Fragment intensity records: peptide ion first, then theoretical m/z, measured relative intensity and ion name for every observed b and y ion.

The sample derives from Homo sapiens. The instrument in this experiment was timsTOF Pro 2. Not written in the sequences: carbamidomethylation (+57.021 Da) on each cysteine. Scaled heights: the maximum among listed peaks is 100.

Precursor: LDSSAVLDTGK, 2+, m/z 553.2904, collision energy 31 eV
(305.182 73.3) y3
(533.293 28.4) y5
(573.288 47.2) b6
(632.361 43.2) y6
(703.398 100.0) y7
(790.430 80.7) y8
(877.463 58.0) y9
(992.490 36.9) y10

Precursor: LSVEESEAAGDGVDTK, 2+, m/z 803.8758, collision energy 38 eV
(248.160 32.9) y2
(300.192 37.3) b3
(363.187 100.0) y3
(429.234 43.6) b4
(519.277 47.6) y5
(558.277 77.3) b5
(634.304 64.0) y6
(645.309 35.1) b6
(691.326 94.7) y7
(762.363 55.6) y8
(774.352 43.6) b7
(833.400 46.2) y9
(845.389 65.3) b8
(916.426 45.8) b9
(962.443 64.5) y10
(973.447 19.6) b10
(1049.475 45.8) y11
(1088.474 27.6) b11
(1178.517 4.9) y12
(1244.564 40.5) b13
(1307.560 32.0) y13
(1359.591 16.9) b14
(1406.628 59.1) y14
(1460.639 33.8) b15

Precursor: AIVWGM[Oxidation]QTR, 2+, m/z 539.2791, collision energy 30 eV
(276.167 49.8) y2
(284.197 38.1) b3
(470.276 33.8) b4
(551.261 54.5) y4
(608.282 100.0) y5
(794.361 49.8) y6
(893.430 46.8) y7

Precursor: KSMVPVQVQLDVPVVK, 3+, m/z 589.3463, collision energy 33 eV
(347.175 100.0) b3
(442.302 76.9) y4
(446.243 88.5) b4
(541.371 76.9) y5
(543.296 42.9) b5
(642.364 99.4) b6
(656.398 26.9) y6
(769.482 42.9) y7
(770.423 76.3) b7
(869.491 60.3) b8
(897.540 99.4) y8
(996.609 44.2) y9
(1124.667 66.0) y10